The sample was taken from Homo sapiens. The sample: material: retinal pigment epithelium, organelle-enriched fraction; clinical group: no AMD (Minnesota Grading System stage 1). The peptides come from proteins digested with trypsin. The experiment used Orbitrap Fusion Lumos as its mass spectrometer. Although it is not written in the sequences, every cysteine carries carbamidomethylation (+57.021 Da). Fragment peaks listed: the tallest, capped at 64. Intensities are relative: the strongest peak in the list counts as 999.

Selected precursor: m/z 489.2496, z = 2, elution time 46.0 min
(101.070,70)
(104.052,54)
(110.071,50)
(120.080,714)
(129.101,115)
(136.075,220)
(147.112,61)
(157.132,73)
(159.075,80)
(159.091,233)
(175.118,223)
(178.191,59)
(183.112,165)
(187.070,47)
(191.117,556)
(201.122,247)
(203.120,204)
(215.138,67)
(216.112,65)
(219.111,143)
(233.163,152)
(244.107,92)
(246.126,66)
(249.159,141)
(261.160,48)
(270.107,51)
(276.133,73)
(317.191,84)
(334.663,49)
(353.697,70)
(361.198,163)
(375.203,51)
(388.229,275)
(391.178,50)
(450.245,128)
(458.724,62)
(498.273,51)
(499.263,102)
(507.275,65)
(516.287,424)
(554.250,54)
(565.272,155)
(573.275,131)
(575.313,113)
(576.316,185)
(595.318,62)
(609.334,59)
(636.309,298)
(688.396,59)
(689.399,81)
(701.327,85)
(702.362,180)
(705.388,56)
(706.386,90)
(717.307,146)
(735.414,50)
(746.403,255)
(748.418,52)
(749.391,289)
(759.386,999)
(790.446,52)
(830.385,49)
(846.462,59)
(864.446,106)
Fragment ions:
* 175.118 = y1 +R
* 317.191 = y3 +AA
* 388.229 = y4 +A
* 516.287 = y5 +Q
* 702.362 = y6 +W
* 759.386 = y7 +G
* 219.111 = b2 +AF
* 276.133 = b3 +G
* 499.263 = y5-NH3
* 191.117 = a2
* 216.112 = int GW-CO
* 244.107 = int GW
* 101.070 = imm Q
* 120.080 = imm F
* 159.091 = imm W
Peptide call: AFGWQAAAR [very strong, 99%]
Mods: none; Elemental formula: C45H64N14O11; Theoretical neutral mass: 976.4879 Da; Precursor mass error: -3.3 ppm; Intensity explained: 45%; Measured neutral mass: 976.485 Da; Residues the ladder does not order: A1-F2